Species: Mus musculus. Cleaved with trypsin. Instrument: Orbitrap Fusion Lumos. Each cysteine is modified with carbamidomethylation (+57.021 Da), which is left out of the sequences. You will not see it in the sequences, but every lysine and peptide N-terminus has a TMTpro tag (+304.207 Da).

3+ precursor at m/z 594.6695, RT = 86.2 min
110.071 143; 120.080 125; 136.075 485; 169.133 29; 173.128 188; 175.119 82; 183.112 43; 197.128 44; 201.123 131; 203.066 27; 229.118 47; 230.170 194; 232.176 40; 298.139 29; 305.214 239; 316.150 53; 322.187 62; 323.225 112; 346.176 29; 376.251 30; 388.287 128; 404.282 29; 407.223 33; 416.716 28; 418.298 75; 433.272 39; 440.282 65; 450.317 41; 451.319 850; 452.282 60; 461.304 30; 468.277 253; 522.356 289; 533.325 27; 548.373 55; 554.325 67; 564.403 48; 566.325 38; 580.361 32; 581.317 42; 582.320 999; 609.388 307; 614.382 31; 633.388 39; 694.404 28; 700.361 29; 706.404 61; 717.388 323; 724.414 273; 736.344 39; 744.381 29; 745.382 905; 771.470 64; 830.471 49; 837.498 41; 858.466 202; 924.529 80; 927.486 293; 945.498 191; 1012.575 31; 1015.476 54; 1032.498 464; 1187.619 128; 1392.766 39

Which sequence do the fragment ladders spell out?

At charge 3+, a precursor m/z of 594.6695 gives a neutral mass of 1780.987 Da.

y ladder as read from the C-terminus, with water plus a proton (19.018) as the base:
y1 451.319: +432.301 = K(+304.21)
y2 522.356: +71.037 = A
y3 609.388: +87.032 = S
y4 724.414: +115.026 = D
y5 837.498: +113.084 = L/I
y6 924.529: +87.031 = S
Final y -> MH+: 857.46 = a gap, left open

b fragments, read from the N-terminus, starting with one proton (1.007):
b1 468.277: +467.270 = Y with the terminal +304.21
b2 582.320: +114.043 = N
b3 745.382: +163.062 = Y
b4 858.466: +113.084 = L/I
b5 945.498: +87.032 = S

The peptide in the match is YNYLSLDSAK, at 1780.986 Da by calculation. The mass differences alone cannot distinguish L from I.

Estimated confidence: 99%
Peaks accounted for:
ion	m/z
Imm-Y	136.075
internal LS-CO	173.128
internal LS-H2O	183.112
internal LS	201.123
internal DS	203.066
internal LD	229.118
internal SLD-H2O	298.139
cleaved tag	305.214
internal SLD	316.150
a1	440.282
y1	451.319
b1	468.277
y2	522.356
a2	554.325
b2	582.320
y3	609.388
y4-H2O	706.404
a3	717.388
y4	724.414
b3	745.382
a4	830.471
y5	837.498
b4	858.466
y6	924.529
b5-H2O	927.486
b5	945.498